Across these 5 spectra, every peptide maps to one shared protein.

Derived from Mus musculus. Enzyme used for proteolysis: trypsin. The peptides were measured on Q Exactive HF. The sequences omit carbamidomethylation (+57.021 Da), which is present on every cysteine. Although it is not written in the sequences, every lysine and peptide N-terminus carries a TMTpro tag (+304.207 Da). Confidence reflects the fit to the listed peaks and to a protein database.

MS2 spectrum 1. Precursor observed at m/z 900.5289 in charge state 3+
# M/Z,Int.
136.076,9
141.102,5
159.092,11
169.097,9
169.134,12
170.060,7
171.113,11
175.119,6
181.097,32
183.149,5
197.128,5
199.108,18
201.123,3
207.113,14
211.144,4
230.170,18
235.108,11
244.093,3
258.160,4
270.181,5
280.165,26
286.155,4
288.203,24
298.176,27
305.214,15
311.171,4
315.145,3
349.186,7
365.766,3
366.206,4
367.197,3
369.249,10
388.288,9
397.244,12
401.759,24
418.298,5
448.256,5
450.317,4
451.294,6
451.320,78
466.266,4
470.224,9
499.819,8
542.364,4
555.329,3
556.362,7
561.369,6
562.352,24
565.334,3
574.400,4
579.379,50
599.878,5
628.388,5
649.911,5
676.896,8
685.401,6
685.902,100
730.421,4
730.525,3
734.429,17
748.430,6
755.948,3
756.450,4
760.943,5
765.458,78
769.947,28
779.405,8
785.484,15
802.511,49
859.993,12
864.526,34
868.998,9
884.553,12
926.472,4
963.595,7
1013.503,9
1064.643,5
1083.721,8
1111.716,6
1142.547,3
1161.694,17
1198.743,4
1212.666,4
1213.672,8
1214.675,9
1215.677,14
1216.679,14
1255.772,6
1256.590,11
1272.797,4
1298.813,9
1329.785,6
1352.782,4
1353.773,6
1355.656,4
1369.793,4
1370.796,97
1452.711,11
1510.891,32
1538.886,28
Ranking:
1) LRLDVPISGDPAPTVVWQK, probability 0.99
Assignments: 451.320 [y1], 579.379 [y2], 765.458 [y3], 864.526 [y4], 963.595 [y5], 1064.643 [y6], 1161.694 [y7], 1329.785 [y9], 418.298 [b1], 574.400 [b2], 802.511 [b4], 401.759 [b4^2], 451.294 [b5^2], 499.819 [b6^2], 1111.716 [b7], 556.362 [b7^2], 1198.743 [b8], 599.878 [b8^2], 1255.772 [b9], 628.388 [b9^2], 1370.796 [b10], 685.902 [b10^2], 734.429 [b11^2], 1538.886 [b12], 769.947 [b12^2], 868.998 [b14^2], 561.369 [y2-H2O], 562.352 [y2-NH3], 748.430 [y3-NH3], 785.484 [b4-NH3], 884.553 [b5-NH3], 1352.782 [b10-H2O], 1353.773 [b10-NH3], 676.896 [b10-H2O^2], 760.943 [b12-H2O^2], 859.993 [b14-H2O^2], 1083.721 [a7], 1510.891 [a12], 141.102 [internal PA-CO], 169.097 [internal PA], 169.134 [internal VP-CO], 171.113 [internal PT-CO], 181.097 [internal PT-H2O], 183.149 [internal PI-CO], 197.128 [internal VP], 199.108 [internal PT], 201.123 [internal IS], 211.144 [internal PI], 258.160 [internal VW-CO], 280.165 [internal PIS-H2O], 286.155 [internal VW], 298.176 [internal PIS], 315.145 [internal WQ], 367.197 [internal PAPT], 397.244 [internal VPIS], 466.266 [internal PAPTV], 470.224 [internal PISGD], 565.334 [internal PAPTVV], 159.092 [Imm-W], 305.214 [intact tag]

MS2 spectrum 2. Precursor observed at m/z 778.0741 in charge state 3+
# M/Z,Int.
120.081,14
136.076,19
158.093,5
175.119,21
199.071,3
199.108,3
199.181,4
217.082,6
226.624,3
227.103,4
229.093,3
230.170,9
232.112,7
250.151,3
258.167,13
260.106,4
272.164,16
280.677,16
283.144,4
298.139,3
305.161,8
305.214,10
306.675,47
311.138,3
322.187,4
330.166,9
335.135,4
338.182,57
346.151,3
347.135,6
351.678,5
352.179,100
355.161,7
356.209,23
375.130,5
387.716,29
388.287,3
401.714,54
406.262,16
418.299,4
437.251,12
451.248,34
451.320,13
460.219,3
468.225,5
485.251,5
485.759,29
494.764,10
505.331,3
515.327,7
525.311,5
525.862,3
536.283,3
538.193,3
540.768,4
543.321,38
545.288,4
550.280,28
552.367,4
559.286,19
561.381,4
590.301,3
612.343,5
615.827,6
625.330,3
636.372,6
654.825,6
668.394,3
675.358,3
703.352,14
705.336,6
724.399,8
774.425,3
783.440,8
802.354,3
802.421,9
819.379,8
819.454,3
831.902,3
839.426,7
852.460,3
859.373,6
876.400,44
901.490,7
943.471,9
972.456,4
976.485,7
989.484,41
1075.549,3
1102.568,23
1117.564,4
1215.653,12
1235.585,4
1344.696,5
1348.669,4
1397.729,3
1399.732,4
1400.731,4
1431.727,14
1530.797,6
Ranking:
1) THCVVSELIIGNGYYFR, probability 0.99
Assignments: 175.119 [y1], 322.187 [y2], 485.251 [y3], 705.336 [y5], 819.379 [y6], 876.400 [y7], 989.484 [y8], 1102.568 [y9], 1215.653 [y10], 1344.696 [y11], 1431.727 [y12], 1530.797 [y13], 406.262 [b1], 543.321 [b2], 272.164 [b2^2], 703.352 [b3], 352.179 [b3^2], 802.421 [b4], 401.714 [b4^2], 901.490 [b5], 451.248 [b5^2], 494.764 [b6^2], 1117.564 [b7], 559.286 [b7^2], 615.827 [b8^2], 158.093 [y1-NH3], 305.161 [y2-NH3], 468.225 [y3-NH3], 802.354 [y6-NH3], 859.373 [y7-NH3], 972.456 [y8-NH3], 525.311 [b2-H2O], 485.759 [b6-H2O^2], 550.280 [b7-H2O^2], 515.327 [a2], 675.358 [a3], 774.425 [a4], 199.071 [internal SE-H2O], 217.082 [internal SE], 229.093 [internal GNG], 232.112 [internal CV-CO], 260.106 [internal CV], 283.144 [internal YF-CO], 311.138 [internal YF], 330.166 [internal SEL], 335.135 [internal NGY], 120.081 [Imm-F], 136.076 [Imm-Y], 305.214 [intact tag]

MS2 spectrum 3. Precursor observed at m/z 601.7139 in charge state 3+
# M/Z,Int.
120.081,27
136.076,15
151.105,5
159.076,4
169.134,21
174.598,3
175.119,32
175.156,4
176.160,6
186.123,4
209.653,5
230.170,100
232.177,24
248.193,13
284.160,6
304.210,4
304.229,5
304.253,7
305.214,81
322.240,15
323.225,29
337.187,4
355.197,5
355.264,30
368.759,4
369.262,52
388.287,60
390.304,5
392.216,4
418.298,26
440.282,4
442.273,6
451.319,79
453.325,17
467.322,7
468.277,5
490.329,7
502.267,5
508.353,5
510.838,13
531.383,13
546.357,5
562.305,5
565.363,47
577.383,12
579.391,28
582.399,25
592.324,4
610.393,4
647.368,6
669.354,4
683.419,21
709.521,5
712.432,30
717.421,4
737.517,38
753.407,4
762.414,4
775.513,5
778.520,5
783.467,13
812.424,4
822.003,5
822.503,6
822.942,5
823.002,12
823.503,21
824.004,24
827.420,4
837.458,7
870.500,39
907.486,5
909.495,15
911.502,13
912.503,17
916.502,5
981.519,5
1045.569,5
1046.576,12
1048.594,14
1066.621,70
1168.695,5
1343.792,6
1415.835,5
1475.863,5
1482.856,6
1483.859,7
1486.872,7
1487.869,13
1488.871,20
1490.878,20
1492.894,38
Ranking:
1) KPVSAFNK, probability 0.99
Assignments: 451.319 [y1], 565.363 [y2], 712.432 [y3], 783.467 [y4], 870.500 [y5], 1066.621 [y7], 737.517 [b1], 369.262 [b1^2], 467.322 [b3^2], 510.838 [b4^2], 546.357 [b5^2], 709.521 [a1], 284.160 [internal PVS], 355.197 [internal PVSA], 502.267 [internal PVSAF], 120.081 [Imm-F], 305.214 [intact tag]

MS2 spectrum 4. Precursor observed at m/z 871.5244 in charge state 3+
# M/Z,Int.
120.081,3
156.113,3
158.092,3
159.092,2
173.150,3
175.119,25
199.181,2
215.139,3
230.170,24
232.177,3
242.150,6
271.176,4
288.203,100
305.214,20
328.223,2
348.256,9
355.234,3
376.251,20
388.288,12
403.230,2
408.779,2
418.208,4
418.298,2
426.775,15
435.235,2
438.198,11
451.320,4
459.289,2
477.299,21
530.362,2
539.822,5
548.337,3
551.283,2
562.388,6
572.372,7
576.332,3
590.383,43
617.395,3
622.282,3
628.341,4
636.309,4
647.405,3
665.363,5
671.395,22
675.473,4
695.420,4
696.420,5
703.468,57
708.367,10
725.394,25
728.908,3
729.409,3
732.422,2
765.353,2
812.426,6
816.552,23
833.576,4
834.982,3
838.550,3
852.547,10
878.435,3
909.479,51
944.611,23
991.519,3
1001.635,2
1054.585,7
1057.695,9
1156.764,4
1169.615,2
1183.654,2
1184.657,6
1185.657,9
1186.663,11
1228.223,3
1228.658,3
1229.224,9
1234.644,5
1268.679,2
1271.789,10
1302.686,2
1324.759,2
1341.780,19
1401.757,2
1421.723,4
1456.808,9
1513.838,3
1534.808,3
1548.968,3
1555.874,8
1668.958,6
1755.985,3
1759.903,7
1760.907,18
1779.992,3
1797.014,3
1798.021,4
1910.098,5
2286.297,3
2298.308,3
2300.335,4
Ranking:
1) ATLILQIVDKPSPPQDIR, probability 0.99
Assignments: 175.119 [y1], 288.203 [y2], 403.230 [y3], 628.341 [y5], 725.394 [y6], 812.426 [y7], 909.479 [y8], 1341.780 [y9], 671.395 [y9^2], 1456.808 [y10], 728.908 [y10^2], 1555.874 [y11], 1668.958 [y12], 834.982 [y12^2], 1797.014 [y13], 1910.098 [y14], 376.251 [b1], 477.299 [b2], 590.383 [b3], 703.468 [b4], 816.552 [b5], 944.611 [b6], 1057.695 [b7], 1156.764 [b8], 1271.789 [b9], 852.547 [b10^2], 158.092 [y1-NH3], 271.176 [y2-NH3], 708.367 [y6-NH3], 1324.759 [y9-NH3], 1779.992 [y13-NH3], 459.289 [b2-H2O], 572.372 [b3-H2O], 348.256 [a1], 562.388 [a3], 675.473 [a4], 215.139 [internal TL], 242.150 [internal LQ], 328.223 [internal TLI], 355.234 [internal ILQ], 438.198 [internal PPQD], 530.362 [internal KP], 548.337 [internal DK], 551.283 [internal PPQDI], 617.395 [internal KPS], 622.282 [internal PSPPQD], 647.405 [internal VDK], 732.422 [internal DKPS], 305.214 [intact tag], 729.409 [y10^2 iso1], 1798.021 [y13 iso1]

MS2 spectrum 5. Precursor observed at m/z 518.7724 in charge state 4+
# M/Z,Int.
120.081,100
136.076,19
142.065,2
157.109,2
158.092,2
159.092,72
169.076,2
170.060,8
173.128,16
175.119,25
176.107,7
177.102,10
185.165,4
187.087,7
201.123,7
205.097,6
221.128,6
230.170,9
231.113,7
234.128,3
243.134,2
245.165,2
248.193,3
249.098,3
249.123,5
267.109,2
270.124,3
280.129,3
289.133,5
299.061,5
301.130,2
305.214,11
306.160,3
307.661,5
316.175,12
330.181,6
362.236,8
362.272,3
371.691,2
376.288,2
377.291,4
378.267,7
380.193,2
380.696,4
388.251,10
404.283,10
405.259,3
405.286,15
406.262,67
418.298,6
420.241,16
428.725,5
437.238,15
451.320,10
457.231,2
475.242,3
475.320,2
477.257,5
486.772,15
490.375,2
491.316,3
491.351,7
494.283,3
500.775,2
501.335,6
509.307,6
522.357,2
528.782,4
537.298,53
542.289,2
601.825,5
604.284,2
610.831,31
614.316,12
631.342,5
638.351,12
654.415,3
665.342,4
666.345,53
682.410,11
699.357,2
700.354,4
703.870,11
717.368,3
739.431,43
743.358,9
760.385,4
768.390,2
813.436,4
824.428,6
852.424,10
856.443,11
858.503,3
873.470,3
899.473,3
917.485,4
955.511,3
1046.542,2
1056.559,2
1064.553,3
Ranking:
1) TMEWFTVLEHYRR, probability 0.99
Assignments: 175.119 [y1], 494.283 [y3], 631.342 [y4], 316.175 [y4^2], 760.385 [y5], 380.696 [y5^2], 873.470 [y6], 437.238 [y6^2], 486.772 [y7^2], 610.831 [y9^2], 703.870 [y10^2], 768.390 [y11^2], 406.262 [b1], 537.298 [b2], 666.345 [b3], 852.424 [b4], 157.109 [y1-H2O], 158.092 [y1-NH3], 477.257 [y3-NH3], 614.316 [y4-NH3], 307.661 [y4-NH3^2], 743.358 [y5-NH3], 371.691 [y5-H2O^2], 856.443 [y6-NH3], 428.725 [y6-NH3^2], 955.511 [y7-NH3], 1056.559 [y8-NH3], 528.782 [y8-NH3^2], 601.825 [y9-H2O^2], 378.267 [a1], 509.307 [a2], 638.351 [a3], 824.428 [a4], 173.128 [internal TV-CO], 201.123 [internal TV], 221.128 [internal FT-CO], 231.113 [internal FT-H2O], 243.134 [internal LE], 249.098 [internal EH-H2O], 249.123 [internal FT], 267.109 [internal EH], 301.130 [internal HY], 380.193 [internal LEH], 457.231 [internal HYR], 120.081 [Imm-F], 136.076 [Imm-Y], 159.092 [Imm-W], 305.214 [intact tag]

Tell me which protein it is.
Myosin-binding protein C, cardiac-type (Mybpc3, O70468).

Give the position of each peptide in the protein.
KPVSAFNK (7-14), LRLDVPISGDPAPTVVWQK (663-681), ATLILQIVDKPSPPQDIR (1052-1069), TMEWFTVLEHYRR (1105-1117), THCVVSELIIGNGYYFR (1118-1134).

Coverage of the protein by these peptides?
The sequence coverage is 75 of 1270 residues, equal to 6%.